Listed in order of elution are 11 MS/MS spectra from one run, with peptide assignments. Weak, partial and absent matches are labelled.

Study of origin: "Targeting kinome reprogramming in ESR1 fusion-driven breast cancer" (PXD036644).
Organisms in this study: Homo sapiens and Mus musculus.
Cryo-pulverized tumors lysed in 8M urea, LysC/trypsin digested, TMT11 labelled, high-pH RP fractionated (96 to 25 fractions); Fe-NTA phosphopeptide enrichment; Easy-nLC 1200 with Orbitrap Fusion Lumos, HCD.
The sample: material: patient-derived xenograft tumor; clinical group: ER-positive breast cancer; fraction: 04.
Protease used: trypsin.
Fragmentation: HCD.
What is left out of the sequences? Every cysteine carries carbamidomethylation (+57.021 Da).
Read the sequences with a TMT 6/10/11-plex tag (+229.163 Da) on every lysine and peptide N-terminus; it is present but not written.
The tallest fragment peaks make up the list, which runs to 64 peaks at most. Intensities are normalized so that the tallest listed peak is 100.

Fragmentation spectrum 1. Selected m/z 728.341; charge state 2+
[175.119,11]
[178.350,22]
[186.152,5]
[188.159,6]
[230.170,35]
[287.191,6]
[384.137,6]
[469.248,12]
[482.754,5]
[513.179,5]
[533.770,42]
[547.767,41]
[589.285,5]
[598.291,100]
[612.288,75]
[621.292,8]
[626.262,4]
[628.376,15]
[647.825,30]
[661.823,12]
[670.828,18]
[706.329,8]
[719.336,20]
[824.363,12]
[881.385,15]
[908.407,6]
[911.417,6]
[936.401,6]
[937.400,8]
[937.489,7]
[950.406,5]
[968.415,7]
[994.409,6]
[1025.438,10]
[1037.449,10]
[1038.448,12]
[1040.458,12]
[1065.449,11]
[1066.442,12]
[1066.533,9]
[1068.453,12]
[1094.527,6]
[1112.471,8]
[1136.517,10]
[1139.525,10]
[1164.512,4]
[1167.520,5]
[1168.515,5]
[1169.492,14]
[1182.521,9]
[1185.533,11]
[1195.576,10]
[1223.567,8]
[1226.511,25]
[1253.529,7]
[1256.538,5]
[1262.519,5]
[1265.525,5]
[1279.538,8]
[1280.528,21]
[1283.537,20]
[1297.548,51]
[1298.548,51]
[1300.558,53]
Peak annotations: 384.137 y3 | 513.179 y4 | 626.262 y5 | 824.363 y7 | 881.385 y8 | 968.415 y9 | 1025.438 y10 | 1112.471 y11 | 1169.492 y12 | 287.191 b1 | 1223.567 b11 | 950.406 y9-H2O | 1195.576 a11 | 719.336 parent-H2O++ | 230.170 tag ion
Candidate sequences: {"GGSGSGPTIEEVD plus a sodium ion in place of a proton (+21.982 Da), site not determined": "possible"}

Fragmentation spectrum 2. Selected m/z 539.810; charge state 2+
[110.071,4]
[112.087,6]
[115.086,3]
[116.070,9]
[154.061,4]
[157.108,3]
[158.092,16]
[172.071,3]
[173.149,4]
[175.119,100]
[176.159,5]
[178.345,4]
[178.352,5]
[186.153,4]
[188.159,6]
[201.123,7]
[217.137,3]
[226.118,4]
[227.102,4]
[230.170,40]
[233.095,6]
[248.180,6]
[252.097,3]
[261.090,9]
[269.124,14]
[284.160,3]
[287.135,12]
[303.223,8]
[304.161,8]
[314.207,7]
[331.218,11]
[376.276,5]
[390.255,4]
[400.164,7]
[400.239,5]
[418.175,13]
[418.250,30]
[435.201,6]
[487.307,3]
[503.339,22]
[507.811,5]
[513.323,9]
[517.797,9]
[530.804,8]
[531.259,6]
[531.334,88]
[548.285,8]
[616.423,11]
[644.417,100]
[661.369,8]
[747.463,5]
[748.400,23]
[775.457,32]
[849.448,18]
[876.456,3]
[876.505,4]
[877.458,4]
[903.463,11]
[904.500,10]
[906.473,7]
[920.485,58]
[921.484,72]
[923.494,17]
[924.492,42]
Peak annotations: 175.119 y1 | 304.161 y2 | 435.201 y3 | 548.285 y4 | 661.369 y5 | 748.400 y6 | 331.218 b1 | 418.250 b2 | 531.334 b3 | 644.417 b4 | 775.457 b5 | 904.500 b6 | 157.108 y1-H2O | 158.092 y1-NH3 | 287.135 y2-NH3 | 418.175 y3-NH3 | 531.259 y4-NH3 | 400.239 b2-H2O | 513.323 b3-H2O | 303.223 a1 | 390.255 a2 | 503.339 a3 | 616.423 a4 | 747.463 a5 | 876.505 a6 | 530.804 parent-H2O++ | 201.123 int SL | 233.095 int ME-CO | 261.090 int ME | 314.207 int SLL | 112.087 R-NH3 immonium | 230.170 tag ion
Candidate sequences: {"TSLLMER": "confident"}

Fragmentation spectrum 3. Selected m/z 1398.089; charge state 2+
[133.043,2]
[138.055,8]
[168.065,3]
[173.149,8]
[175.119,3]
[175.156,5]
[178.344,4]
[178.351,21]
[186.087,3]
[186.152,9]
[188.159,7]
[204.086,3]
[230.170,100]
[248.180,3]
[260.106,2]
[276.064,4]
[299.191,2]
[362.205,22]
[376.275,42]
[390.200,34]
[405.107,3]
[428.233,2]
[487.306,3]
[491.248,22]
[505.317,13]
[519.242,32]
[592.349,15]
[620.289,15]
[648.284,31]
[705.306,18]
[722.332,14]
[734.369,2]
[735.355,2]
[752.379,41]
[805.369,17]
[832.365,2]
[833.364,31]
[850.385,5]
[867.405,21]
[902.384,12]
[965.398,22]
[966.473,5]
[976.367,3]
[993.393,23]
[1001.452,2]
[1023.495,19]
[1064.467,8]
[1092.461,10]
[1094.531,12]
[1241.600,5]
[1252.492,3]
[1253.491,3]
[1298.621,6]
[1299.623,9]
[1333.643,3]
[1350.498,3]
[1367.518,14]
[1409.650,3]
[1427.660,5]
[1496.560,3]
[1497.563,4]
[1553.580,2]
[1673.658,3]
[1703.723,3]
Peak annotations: 376.275 y1 | 505.317 y2 | 592.349 y3 | 752.379 y4 | 867.405 y5 | 966.473 y6 | 1023.495 y7 | 1094.531 y8 | 1241.600 y9 | 1298.621 y10 | 1427.660 y11 | 390.200 b1 | 519.242 b2 | 648.284 b3 | 705.306 b4 | 833.364 b5 | 993.393 b6 | 1092.461 b7 | 1252.492 b8 | 1367.518 b9 | 1496.560 b10 | 1553.580 b11 | 487.306 y2-H2O | 734.369 y4-H2O | 735.355 y4-NH3 | 850.385 y5-NH3 | 1409.650 y11-H2O | 976.367 b6-NH3 | 1350.498 b9-NH3 | 362.205 a1 | 491.248 a2 | 620.289 a3 | 805.369 a5 | 965.398 a6 | 1064.467 a7 | 186.087 int GQ | 260.106 int CV | 276.064 int CD | 405.107 int CDE | 133.043 C(cam) immonium | 230.170 tag ion | 1253.491 b8 isotope | 1299.623 y10 isotope | 1497.563 b10 isotope
Candidate sequences: {"CEEGQCVCDEGFAGVDCSEK with an M+1 precursor": "confident"}

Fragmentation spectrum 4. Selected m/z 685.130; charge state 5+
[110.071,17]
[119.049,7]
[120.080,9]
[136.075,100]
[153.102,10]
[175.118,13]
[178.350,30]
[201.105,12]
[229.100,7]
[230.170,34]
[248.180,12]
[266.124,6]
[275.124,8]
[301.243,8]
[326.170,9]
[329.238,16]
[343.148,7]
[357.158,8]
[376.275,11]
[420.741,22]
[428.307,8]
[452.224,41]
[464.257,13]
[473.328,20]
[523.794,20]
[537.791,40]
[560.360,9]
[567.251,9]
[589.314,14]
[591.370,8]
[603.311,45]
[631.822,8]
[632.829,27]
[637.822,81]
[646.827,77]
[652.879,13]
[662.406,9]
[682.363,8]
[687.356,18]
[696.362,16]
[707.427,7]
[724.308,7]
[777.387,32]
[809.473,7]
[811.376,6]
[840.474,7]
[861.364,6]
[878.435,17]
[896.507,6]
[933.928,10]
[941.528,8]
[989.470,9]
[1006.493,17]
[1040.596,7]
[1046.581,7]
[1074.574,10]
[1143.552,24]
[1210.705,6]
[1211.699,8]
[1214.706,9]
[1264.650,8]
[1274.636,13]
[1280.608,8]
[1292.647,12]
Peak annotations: 175.118 y1 | 452.224 y3 | 567.251 y4 | 777.387 y6 | 878.435 y7 | 1006.493 y8 | 1143.552 y9 | 1280.608 y10 | 933.928 y15++ | 840.474 b5 | 420.741 b5++ | 464.257 b6++ | 1074.574 b7 | 537.791 b7++ | 603.311 b8++ | 1292.647 b9 | 646.827 b9++ | 696.362 b10++ | 275.124 y4-H2O++ | 989.470 y8-NH3 | 811.376 y13-NH3++ | 1274.636 b9-H2O | 637.822 b9-H2O++ | 687.356 b10-H2O++ | 1046.581 a7 | 1264.650 a9 | 201.105 int PM-CO | 229.100 int PM | 266.124 int HQ | 326.170 int PLD | 357.158 int PMQ | 724.308 int PMQTEH | 110.071 H immonium | 120.080 F immonium | 136.075 Y immonium | 230.170 tag ion
Candidate sequences: {"LRPEDSFMSVYPMQTEHHQTPLDYNR with an M+1 precursor": "confident"}

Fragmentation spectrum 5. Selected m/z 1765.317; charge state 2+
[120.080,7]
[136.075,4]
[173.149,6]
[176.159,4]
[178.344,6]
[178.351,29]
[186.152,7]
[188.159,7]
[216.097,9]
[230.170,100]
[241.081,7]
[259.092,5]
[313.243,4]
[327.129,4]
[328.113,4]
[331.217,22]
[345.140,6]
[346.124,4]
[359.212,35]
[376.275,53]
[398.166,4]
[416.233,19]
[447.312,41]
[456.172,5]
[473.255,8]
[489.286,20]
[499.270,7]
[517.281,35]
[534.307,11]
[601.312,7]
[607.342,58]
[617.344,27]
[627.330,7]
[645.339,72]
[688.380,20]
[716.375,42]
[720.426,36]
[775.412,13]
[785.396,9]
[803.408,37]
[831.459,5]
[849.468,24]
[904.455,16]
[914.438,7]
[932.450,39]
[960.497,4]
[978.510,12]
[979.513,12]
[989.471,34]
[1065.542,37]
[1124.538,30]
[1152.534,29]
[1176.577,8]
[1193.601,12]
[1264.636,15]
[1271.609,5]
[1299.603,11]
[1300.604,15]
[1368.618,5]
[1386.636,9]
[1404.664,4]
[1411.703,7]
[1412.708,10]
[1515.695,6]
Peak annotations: 376.275 y1 | 447.312 y2 | 607.342 y3 | 720.426 y4 | 849.468 y5 | 978.510 y6 | 1065.542 y7 | 1193.601 y8 | 1264.636 y9 | 1411.703 y10 | 359.212 b1 | 416.233 b2 | 517.281 b3 | 645.339 b4 | 716.375 b5 | 803.408 b6 | 932.450 b7 | 989.471 b8 | 1152.534 b9 | 1299.603 b10 | 1386.636 b11 | 831.459 y5-H2O | 960.497 y6-H2O | 1176.577 y8-NH3 | 499.270 b3-H2O | 627.330 b4-H2O | 785.396 b6-H2O | 914.438 b7-H2O | 1368.618 b11-H2O | 331.217 a1 | 489.286 a3 | 617.344 a4 | 688.380 a5 | 775.412 a6 | 904.455 a7 | 1124.538 a9 | 1271.609 a10 | 216.097 int SQ | 241.081 int EE-H2O | 259.092 int EE | 327.129 int SQE-H2O | 328.113 int SEE-H2O | 345.140 int SQE | 346.124 int SEE | 120.080 F immonium | 136.075 Y immonium | 230.170 tag ion | 979.513 y6 isotope | 1300.604 b10 isotope | 1412.708 y10 isotope
Candidate sequences: {"EGTQASEGYFSQSQEEEFAQSEELCAK with an M+2 precursor": "probable"}

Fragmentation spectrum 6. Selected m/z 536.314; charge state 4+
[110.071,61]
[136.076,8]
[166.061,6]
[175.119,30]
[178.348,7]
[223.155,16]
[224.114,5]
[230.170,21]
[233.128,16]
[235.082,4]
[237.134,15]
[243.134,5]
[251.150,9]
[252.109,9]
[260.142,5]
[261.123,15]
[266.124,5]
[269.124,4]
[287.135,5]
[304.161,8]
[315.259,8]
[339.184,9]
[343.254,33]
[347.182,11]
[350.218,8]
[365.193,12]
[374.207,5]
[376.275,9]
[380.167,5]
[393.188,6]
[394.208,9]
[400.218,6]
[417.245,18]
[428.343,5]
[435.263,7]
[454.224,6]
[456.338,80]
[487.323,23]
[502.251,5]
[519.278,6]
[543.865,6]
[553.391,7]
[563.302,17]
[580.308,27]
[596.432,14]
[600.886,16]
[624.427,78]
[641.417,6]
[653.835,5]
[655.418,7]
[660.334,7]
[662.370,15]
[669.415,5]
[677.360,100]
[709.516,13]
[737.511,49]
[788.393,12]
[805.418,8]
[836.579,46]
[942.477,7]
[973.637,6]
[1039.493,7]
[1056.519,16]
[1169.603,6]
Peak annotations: 175.119 y1 | 304.161 y2 | 417.245 y3 | 580.308 y4 | 677.360 y5 | 339.184 y5++ | 805.418 y6 | 942.477 y7 | 1056.519 y8 | 1169.603 y9 | 653.835 y10++ | 343.254 b1 | 456.338 b2 | 553.391 b3 | 624.427 b4 | 737.511 b5 | 836.579 b6 | 973.637 b7 | 487.323 b7++ | 543.865 b8++ | 600.886 b9++ | 669.415 b10++ | 287.135 y2-NH3 | 400.218 y3-NH3 | 660.334 y5-NH3 | 788.393 y6-NH3 | 394.208 y6-H2O++ | 1039.493 y8-NH3 | 315.259 a1 | 428.343 a2 | 596.432 a4 | 709.516 a5 | 223.155 int HI-CO | 224.114 int NH-CO | 233.128 int PY-CO | 237.134 int VH | 243.134 int LE | 251.150 int HI | 252.109 int NH | 261.123 int PY | 266.124 int HQ | 350.218 int IVH | 365.193 int HIN | 374.207 int PYL | 380.167 int NHQ | 502.251 int HINH | 110.071 H immonium | 136.076 Y immonium | 230.170 tag ion
Candidate sequences: {"LLPAIVHINHQPYLER": "confident"}

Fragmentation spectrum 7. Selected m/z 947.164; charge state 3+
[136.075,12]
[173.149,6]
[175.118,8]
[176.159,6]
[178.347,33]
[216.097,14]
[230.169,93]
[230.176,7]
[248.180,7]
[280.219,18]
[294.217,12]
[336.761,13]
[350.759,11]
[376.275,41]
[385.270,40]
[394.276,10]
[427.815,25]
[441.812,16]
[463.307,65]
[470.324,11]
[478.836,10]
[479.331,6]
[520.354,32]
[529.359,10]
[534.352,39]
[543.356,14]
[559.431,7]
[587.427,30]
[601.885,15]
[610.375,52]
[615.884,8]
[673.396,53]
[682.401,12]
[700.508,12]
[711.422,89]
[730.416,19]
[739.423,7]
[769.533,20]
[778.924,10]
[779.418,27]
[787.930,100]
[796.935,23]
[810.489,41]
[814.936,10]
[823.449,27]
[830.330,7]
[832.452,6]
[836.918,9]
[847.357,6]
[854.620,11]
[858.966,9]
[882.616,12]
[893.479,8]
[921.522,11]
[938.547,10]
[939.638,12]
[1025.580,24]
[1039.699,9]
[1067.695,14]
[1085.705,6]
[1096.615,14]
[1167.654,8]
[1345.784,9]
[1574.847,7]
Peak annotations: no assignments
Candidate sequences: unidentified

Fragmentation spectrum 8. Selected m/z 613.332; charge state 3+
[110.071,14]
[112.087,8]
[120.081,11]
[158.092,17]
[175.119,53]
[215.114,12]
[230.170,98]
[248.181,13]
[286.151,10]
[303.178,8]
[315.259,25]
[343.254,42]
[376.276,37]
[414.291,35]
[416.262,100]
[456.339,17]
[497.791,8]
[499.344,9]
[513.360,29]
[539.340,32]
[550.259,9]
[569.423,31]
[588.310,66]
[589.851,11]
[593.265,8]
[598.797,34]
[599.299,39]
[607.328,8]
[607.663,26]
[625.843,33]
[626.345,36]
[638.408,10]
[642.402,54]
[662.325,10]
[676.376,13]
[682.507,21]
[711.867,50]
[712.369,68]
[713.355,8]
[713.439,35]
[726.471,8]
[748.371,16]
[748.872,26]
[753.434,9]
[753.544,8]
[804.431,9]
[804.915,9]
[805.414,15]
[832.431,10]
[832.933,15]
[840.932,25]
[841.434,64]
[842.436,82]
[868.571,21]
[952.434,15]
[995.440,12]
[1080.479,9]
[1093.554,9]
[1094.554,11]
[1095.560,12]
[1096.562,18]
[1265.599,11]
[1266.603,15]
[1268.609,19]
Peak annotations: 175.119 y1 | 303.178 y3 | 416.262 y4 | 588.310 y6 | 598.797 y12++ | 748.371 y15++ | 343.254 b1 | 414.291 b2 | 513.360 b3 | 642.402 b4 | 713.439 b5 | 158.092 y1-NH3 | 215.114 y2-NH3 | 286.151 y3-NH3 | 995.440 y10-NH3 | 315.259 a1 | 607.328 parent-H2O+++ | 607.663 parent-NH3+++ | 112.087 R-NH3 immonium | 230.170 tag ion | 599.299 y12++ isotope | 748.872 y15++ isotope
Candidate sequences: {"LAVEALSSLDGDLAGR plus a sodium ion in place of a proton (+21.982 Da), site not determined": "probable"}

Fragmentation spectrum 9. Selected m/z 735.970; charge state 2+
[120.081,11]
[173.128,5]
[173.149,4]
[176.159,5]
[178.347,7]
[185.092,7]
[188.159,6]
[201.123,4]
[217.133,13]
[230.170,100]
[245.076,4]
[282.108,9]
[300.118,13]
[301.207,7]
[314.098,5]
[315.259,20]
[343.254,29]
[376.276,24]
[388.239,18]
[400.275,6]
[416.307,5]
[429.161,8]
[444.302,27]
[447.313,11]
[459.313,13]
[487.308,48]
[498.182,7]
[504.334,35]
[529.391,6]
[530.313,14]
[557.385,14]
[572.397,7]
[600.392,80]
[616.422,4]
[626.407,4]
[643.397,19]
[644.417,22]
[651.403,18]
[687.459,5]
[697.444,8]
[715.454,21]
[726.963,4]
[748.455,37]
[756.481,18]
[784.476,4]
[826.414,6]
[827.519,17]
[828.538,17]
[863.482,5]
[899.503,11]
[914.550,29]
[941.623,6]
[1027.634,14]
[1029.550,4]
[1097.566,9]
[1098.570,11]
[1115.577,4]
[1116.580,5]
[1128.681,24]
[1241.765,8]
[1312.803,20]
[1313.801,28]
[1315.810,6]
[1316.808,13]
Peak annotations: 376.276 y1 | 530.313 y3 | 643.397 y4 | 756.481 y5 | 827.519 y6 | 914.550 y7 | 1027.634 y8 | 1128.681 y9 | 343.254 b1 | 444.302 b2 | 557.385 b3 | 644.417 b4 | 715.454 b5 | 828.538 b6 | 941.623 b7 | 626.407 b4-H2O | 697.444 b5-H2O | 315.259 a1 | 416.307 a2 | 529.391 a3 | 616.422 a4 | 687.459 a5 | 726.963 parent-H2O++ | 230.170 tag ion
Candidate sequences: {"LTLSALLD[-18.0106]GK": "likely", "LTLSALID[-18.0106]GK": "unlikely"}

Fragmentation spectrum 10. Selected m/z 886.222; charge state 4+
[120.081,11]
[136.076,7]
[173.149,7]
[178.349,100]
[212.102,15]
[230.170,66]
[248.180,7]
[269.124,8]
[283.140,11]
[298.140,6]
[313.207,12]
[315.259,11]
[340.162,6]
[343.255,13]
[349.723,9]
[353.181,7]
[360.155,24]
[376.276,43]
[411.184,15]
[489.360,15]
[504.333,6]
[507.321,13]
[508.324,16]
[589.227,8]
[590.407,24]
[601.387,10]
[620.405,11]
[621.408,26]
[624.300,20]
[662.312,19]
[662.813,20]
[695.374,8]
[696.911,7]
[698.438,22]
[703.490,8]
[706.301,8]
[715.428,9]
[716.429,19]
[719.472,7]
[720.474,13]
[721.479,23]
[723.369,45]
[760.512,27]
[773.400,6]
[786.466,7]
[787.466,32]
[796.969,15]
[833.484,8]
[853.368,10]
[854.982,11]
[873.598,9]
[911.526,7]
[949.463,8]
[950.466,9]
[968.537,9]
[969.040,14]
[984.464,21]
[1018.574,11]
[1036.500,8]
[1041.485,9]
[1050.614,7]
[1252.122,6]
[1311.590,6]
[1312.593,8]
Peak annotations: 376.276 y1 | 504.333 y3 | 601.387 y4 | 698.438 y5 | 349.723 y5++ | 1050.614 y9 | 696.911 y12++ | 796.969 y14++ | 968.537 y17++ | 411.184 b1 | 984.464 b6 | 1041.485 b7 | 706.301 b4-H2O | 773.400 b5-H3PO4 | 853.368 b5-H2O | 269.124 int GPN | 283.140 int PNA | 340.162 int GPNA | 353.181 int PGPT | 120.081 F immonium | 230.170 tag ion | 969.040 y17++ isotope
Candidate sequences: {"T[+79.9663]PESFLGPNAALVDLDSLVSRPGPTPPGAK": "probable"}

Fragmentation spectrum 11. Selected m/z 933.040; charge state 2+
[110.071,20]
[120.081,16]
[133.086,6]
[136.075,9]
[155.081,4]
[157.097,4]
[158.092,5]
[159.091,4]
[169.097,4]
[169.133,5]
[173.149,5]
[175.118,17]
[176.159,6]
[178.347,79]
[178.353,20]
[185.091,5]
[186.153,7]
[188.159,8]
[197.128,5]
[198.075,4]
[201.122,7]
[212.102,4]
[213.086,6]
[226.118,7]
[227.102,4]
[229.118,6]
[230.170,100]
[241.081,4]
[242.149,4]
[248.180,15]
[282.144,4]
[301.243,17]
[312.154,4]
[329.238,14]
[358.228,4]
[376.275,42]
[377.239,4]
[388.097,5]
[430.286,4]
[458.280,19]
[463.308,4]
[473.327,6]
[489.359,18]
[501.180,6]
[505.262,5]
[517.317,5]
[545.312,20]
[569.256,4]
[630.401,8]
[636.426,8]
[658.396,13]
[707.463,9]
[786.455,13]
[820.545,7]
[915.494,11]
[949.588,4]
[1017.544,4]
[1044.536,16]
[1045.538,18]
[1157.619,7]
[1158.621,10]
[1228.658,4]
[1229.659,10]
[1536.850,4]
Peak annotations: 376.275 y1 | 489.359 y2 | 636.426 y3 | 707.463 y4 | 820.545 y5 | 949.588 y6 | 329.238 b1 | 458.280 b2 | 545.312 b3 | 658.396 b4 | 786.455 b5 | 915.494 b6 | 1044.536 b7 | 1157.619 b8 | 1228.658 b9 | 301.243 a1 | 430.286 a2 | 517.317 a3 | 630.401 a4 | 120.081 F immonium | 230.170 tag ion | 1045.538 b7 isotope | 1158.621 b8 isotope | 1229.659 b9 isotope
Candidate sequences: {"VESLQEEIAFLK with an M+1 precursor": "probable"}